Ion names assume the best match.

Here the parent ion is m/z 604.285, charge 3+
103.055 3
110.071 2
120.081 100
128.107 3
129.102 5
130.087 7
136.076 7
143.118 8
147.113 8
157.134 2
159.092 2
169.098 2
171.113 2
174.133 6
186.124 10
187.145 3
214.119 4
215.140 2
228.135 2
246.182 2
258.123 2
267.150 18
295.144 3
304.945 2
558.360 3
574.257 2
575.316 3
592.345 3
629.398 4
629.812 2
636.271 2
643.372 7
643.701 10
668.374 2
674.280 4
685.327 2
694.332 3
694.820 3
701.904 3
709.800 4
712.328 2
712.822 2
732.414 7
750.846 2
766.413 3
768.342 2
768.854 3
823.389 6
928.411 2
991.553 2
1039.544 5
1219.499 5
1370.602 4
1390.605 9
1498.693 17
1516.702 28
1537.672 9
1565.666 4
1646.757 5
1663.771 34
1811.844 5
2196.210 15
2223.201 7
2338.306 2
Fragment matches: y1 147.113; y2 246.182; y5 592.345; y10^2 629.812; y11^2 694.332; y12 1516.702; y13 1663.771; b2 295.144; b9 1219.499; b12 1565.666; y1-18 129.102; y1-17 130.087; y5-17 575.316; y11-18^2 685.327; y12-18 1498.693; y13-17 1646.757; y13-18^2 823.389; a2 267.150; a12 1537.672; imm F 120.081
Possible sequences:
  FFEEIC(+71.04)LLDQAFVK and a calcium ion in place of two protons (+37.947 Da), position not fixed by the fragments (tentative, 40%)

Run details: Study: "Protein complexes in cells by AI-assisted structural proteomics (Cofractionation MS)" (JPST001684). In terms of species, the sample is from Bacillus subtilis subsp. subtilis str. 168. The digest was prepared with trypsin. Note that the instrument was Q Exactive.